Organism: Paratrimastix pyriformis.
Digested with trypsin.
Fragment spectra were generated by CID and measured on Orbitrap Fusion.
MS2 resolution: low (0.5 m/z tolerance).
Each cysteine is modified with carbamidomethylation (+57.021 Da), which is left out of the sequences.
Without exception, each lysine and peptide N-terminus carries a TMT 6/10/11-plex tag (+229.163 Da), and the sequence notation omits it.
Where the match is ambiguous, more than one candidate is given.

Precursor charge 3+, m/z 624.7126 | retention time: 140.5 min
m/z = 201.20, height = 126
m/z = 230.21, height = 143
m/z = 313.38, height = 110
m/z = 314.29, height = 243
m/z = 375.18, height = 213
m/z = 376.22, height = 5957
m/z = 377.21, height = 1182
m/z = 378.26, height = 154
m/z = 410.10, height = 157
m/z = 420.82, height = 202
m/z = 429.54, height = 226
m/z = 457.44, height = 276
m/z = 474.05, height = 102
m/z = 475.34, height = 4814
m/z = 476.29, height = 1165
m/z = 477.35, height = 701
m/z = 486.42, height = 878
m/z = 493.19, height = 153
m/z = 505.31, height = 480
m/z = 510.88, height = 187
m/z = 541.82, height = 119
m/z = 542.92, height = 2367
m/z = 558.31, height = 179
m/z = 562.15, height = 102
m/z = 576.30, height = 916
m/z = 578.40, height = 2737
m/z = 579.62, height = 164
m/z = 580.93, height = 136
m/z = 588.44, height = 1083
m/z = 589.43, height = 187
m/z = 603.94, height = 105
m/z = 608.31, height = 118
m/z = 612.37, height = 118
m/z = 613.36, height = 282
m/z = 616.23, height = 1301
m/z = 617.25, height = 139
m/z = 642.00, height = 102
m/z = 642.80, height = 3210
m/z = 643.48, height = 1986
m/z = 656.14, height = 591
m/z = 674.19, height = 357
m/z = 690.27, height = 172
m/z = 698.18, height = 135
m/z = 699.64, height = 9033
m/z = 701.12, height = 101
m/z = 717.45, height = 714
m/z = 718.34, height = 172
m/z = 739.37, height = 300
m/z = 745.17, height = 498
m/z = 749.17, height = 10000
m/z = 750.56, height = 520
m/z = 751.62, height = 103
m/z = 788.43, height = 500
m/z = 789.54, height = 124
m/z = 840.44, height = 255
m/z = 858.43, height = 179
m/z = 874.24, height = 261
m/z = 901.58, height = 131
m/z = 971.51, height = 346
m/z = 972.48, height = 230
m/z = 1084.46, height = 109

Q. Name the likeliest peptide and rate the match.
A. AQQAETILAELVK
Match probability: 0.99

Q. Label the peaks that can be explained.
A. 376.22 y1 | 377.21 y1 M+1 | 420.82 b6-H2O 2+ | 475.34 y2 | 476.29 y2 M+1 | 486.42 b7 2+ | 542.92 b8 2+ | 578.40 b9 2+ | 588.44 y3 | 589.43 y3 M+1 | 642.80 b10 2+ | 699.64 b11 2+ | 717.45 y4 | 718.34 y4 M+1 | 739.37 b5-H2O | 749.17 b12 2+ | 788.43 y5 | 789.54 y5 M+1 | 840.44 b6-H2O | 858.43 b6 | 901.58 y6 | 971.51 b7 | 972.48 b7 M+1

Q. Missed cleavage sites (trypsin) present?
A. Zero missed sites.

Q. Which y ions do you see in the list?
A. y1, y2, y3, y4, y5 and y6.

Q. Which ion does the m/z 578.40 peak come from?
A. Assignment for m/z 578.40: b9 2+, i.e. the first 9 residues (AQQAETILA), charge 2+.